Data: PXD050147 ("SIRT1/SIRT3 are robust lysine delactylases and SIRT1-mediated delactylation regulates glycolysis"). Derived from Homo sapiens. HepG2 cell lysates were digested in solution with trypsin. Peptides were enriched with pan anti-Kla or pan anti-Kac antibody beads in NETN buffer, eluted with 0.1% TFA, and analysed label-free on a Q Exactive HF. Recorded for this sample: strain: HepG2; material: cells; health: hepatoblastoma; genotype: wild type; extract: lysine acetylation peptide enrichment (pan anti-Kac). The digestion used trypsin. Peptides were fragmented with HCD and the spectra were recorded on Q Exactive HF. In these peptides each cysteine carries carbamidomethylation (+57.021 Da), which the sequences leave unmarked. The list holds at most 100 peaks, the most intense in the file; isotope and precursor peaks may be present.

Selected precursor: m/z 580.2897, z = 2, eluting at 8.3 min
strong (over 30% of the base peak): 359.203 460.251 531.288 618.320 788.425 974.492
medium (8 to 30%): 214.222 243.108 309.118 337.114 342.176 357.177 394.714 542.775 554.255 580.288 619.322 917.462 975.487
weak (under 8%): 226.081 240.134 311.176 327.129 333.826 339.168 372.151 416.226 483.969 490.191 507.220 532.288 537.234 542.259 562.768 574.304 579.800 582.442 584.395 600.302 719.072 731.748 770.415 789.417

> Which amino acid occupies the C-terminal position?
R = arginine.

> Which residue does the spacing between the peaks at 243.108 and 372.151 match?
The gap equals 129.043 and corresponds to glutamate (E), which has a residue mass of 129.043.

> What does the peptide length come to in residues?
Length: 11 residues.

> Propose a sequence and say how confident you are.
GQGEK(+42.01)SATPSR
Match confidence: very strong, 99%

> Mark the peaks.
226.08 [b3-NH3]; 243.11 [b3]; 339.17 [GEK(+42.01)-H2O internal]; 342.18 [y3-NH3]; 357.18 [GEK(+42.01) internal]; 359.20 [y3]; 372.15 [b4]; 394.71 [y7^2+]; 460.25 [y4]; 531.29 [y5]; 532.29 [y5 isotope]; 542.26 [b5]; 542.78 [y10-H2O^2+]; 580.29 [prec^2+]; 618.32 [y6]; 619.32 [y6 isotope]; 770.42 [y7-H2O]; 788.43 [y7]; 917.46 [y8]; 974.49 [y9]; 975.49 [y9 isotope]

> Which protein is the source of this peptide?
Ran GTPase-activating protein 1 (RANGAP1, P46060), residues 402 to 412.

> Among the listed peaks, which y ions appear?
y3, y4, y5, y6, y7, y8 and y9.